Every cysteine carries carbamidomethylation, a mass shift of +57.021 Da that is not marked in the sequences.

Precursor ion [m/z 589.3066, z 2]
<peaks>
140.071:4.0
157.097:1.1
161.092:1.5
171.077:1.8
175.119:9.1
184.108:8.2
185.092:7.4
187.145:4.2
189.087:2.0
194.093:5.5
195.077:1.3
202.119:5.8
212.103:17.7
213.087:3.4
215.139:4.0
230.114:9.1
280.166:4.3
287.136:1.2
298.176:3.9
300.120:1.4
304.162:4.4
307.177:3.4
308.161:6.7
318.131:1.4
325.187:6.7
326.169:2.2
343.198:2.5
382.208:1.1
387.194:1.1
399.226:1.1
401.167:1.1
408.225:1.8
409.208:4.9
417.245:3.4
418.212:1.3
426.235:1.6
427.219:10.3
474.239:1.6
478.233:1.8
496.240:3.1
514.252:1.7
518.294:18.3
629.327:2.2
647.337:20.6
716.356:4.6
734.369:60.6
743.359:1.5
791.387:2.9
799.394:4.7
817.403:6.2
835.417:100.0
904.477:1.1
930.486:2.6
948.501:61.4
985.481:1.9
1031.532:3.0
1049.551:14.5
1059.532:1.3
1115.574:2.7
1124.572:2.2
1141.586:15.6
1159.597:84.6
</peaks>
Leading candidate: QTITSETIER - high, 99%
Mods: none | Chemical formula: C48H84N14O20 | Cleavages seen: 9 of 9 | Observed mass: 1176.599 Da
Matched peaks:
- 161.092: int. TS-CO
- 171.077: int. TS-H2O
- 175.119: y1
- 187.145: int. TI-CO
- 189.087: int. TS
- 202.119: a2
- 212.103: b2-H2O
- 213.087: b2-NH3
- 215.139: int. TI
- 230.114: b2
- 287.136: y2-NH3
- 300.120: int. TSE-H2O
- 304.162: y2
- 318.131: int. TSE
- 325.187: b3-H2O
- 326.169: b3-NH3
- 343.198: b3
- 409.208: y7-H2O²⁺
- 417.245: y3
- 418.212: y7²⁺
- 426.235: b4-H2O
- 427.219: b4-NH3
- 514.252: b5-NH3
- 518.294: y4
- 629.327: y5-H2O
- 647.337: y5
- 716.356: y6-H2O
- 734.369: y6
- 743.359: b7-H2O
- 817.403: y7-H2O
- 835.417: y7
- 930.486: y8-H2O
- 948.501: y8
- 985.481: b9-H2O
- 1031.532: y9-H2O
- 1049.551: y9

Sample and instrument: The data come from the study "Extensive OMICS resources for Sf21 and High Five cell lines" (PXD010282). Species listed for the study: Spodoptera frugiperda and Trichoplusia ni. Sample details: strain: High Five; material: cells; extract: tryptic peptides, high pH reversed-phase prefractionated; method: MaxQuant Andromeda peak list, HCD FTMS. The proteins had been digested by trypsin. Note that fragments of known charge are reported as if singly charged.